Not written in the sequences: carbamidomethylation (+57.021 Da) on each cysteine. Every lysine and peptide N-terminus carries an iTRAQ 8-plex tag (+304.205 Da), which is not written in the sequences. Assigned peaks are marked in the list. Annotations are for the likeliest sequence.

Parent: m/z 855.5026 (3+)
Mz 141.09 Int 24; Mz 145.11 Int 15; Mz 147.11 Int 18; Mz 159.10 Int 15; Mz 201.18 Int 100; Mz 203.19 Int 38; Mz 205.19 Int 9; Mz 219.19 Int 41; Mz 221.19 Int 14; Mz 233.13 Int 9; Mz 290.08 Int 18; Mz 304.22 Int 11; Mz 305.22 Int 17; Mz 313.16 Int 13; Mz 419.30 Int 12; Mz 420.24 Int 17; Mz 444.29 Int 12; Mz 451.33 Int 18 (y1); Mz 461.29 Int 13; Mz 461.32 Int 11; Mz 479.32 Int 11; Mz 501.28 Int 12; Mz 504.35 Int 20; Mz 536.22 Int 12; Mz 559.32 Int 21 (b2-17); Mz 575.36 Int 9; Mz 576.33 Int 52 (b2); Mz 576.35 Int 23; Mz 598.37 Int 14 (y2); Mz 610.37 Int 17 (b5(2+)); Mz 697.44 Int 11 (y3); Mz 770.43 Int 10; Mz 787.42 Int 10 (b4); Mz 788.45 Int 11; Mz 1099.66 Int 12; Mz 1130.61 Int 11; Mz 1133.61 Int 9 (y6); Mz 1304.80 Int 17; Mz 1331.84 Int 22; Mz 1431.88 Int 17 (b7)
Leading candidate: RDPNKLVFCEVFK
How sure: 90%
Mods: only the fixed ones; Elemental formula: C96[13C]21H190N29[15N]3O29S; Theoretical neutral mass: 2563.4713 Da; Precursor mass error: +5.7 ppm; Explained intensity: 23%; Bonds covered: 7 of 12; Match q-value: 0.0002; Residues whose order the peaks leave open: R1-D2, P3-N4, L6-V7, F8-E10

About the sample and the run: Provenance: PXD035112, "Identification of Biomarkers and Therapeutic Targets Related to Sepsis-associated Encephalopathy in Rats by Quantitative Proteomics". Taxonomy: Rattus norvegicus. Recorded for this sample: strain: Sprague-Dawley; material: whole brain tissue; time: 24 h after surgery; mixed groups: cecal ligation and puncture sepsis and sham surgery. Digestion was done with trypsin. Spectra from TripleTOF 5600.